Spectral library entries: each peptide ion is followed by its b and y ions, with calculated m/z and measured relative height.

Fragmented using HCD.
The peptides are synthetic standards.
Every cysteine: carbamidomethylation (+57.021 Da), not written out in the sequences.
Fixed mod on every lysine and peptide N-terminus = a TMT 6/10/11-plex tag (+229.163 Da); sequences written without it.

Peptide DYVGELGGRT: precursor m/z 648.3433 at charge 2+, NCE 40
120.066 5 y1
276.167 4 y2
333.188 3 y3
345.197 85 b1
390.210 7 y4
503.294 31 y5
508.260 51 b2
588.814 14 b9^2
607.329 36 b3
632.336 4 y6
664.350 44 b4
689.358 24 y7
788.426 17 y8
793.393 100 b5
906.477 18 b6
951.489 73 y9
963.498 12 b7
1020.520 15 b8

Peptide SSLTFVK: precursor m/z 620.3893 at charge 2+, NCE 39
317.202 45 b1
376.276 100 y1
404.234 56 b2
475.344 45 y2
517.318 45 b3
618.366 66 b4
622.413 43 y3
723.460 39 y4
765.434 44 b5
836.544 16 y5
864.503 29 b6
923.576 18 y6

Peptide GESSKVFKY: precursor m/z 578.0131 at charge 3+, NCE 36
287.192 20 b1
416.234 60 b2
474.282 60 b5^2
503.266 20 b3
523.816 60 b6^2
539.339 60 y2
571.871 20 y5^2
597.350 60 b7^2
615.387 20 y6^2
658.903 60 y7^2
686.407 100 y3
785.476 60 y4

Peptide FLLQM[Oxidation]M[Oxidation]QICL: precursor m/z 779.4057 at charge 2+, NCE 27
292.133 100 y2
377.239 5 b1
405.217 12 y3
490.323 12 b2
533.275 2 y4
603.407 28 b3
680.311 2 y5
731.465 35 b4
827.346 2 y6
878.501 25 b5
955.405 1 y7
1025.536 13 b6
1153.595 29 b7
1266.679 43 b8

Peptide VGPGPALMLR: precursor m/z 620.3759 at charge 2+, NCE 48
175.119 80 y1
288.203 10 y2
329.239 46 b1
386.260 42 b2
419.243 10 y3
483.313 5 b3
532.328 7 y4
540.334 100 b4
603.365 4 y5
637.387 5 b5
700.417 10 y6
708.424 63 b6
757.439 8 y7
821.508 21 b7
854.492 13 y8
911.513 29 y9